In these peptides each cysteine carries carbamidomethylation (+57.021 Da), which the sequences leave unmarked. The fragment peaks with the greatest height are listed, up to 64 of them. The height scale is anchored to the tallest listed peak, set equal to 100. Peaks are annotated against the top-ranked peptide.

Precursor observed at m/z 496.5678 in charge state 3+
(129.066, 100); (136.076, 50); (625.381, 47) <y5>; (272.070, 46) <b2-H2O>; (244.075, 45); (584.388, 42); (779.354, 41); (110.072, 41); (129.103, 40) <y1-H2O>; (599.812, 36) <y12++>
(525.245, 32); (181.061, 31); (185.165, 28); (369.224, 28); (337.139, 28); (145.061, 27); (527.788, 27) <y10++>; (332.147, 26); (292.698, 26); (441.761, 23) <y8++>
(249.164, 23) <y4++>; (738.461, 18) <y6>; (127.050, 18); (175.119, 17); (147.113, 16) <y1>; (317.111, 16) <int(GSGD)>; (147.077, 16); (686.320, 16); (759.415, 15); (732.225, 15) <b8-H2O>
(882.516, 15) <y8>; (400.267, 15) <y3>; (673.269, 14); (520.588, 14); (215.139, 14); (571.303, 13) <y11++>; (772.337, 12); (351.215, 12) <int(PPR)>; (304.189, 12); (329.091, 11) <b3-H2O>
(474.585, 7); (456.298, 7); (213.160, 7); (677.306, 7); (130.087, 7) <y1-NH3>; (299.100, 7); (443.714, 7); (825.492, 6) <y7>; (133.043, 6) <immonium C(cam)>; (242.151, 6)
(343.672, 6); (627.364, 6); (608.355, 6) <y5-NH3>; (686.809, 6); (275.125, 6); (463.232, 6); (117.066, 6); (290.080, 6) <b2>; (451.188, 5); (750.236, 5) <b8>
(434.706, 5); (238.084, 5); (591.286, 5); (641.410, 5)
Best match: ECGSGDGSLQPPRK
Certainty: firm, 99%
Formula: C59H98N20O23S
Monoisotopic mass: 1486.6834 Da
Matched intensity: 34%
Protein match: DNA-directed RNA polymerase, mitochondrial (POLRMT, O00411)
Taxon: Homo sapiens
Precursor neutral mass: 1486.682 Da

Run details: The biological material was derived from Homo sapiens. Which fragmentation method? HCD.